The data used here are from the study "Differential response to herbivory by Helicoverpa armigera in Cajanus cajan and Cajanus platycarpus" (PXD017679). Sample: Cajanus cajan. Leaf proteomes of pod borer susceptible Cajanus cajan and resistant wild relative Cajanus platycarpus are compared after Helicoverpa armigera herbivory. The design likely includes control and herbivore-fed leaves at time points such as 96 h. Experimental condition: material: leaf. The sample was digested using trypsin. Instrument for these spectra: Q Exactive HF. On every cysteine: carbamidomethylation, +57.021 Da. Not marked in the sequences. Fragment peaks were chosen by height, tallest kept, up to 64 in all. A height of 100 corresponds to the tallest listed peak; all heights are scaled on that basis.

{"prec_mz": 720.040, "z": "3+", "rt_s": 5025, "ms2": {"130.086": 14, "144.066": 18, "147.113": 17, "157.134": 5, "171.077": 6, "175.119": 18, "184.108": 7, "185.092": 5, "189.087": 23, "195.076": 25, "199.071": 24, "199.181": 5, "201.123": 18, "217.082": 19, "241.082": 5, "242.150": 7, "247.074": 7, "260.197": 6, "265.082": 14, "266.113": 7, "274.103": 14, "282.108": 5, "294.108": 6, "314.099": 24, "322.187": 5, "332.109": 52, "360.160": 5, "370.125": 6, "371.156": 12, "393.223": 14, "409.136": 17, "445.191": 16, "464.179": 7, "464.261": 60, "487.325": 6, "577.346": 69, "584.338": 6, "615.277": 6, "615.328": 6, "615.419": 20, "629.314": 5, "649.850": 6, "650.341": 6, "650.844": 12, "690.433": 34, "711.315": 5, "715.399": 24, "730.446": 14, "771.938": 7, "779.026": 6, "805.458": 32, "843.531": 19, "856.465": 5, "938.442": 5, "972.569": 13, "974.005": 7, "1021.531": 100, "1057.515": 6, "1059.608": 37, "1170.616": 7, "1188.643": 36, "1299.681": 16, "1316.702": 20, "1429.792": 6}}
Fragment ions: 147.11 y1 +K; 260.20 y2 +L; 487.33 y4 +NI; 615.42 y5 +K; 730.45 y6 +D; 843.53 y7 +L; 972.57 y8 +E; 1059.61 y9 +S; 1188.64 y10 +E; 1316.70 y11 +Q; 1429.79 y12 +L; 715.40 y12²⁺; 771.94 y13²⁺ +L; 974.01 y17²⁺; 130.09 y1-NH3; 1299.68 y11-NH3; 649.85 y11-H2O²⁺; 650.34 y11-NH3²⁺; 195.08 b2-NH3; 282.11 b3-NH3; 711.32 b7-H2O; 184.11 a2; 274.10 int. SAD; 360.16 int. DML; 371.16 int. PSAD; 445.19 int. SELD; 615.28 int. PSADML
Putative peptide: NPSADMLLQESELDKNILK 0.50; alternatively NPSADMLLQESELDKNLIK 0.50
The sequence fits with Ile and with Leu.
Observed mass: 2157.098 Da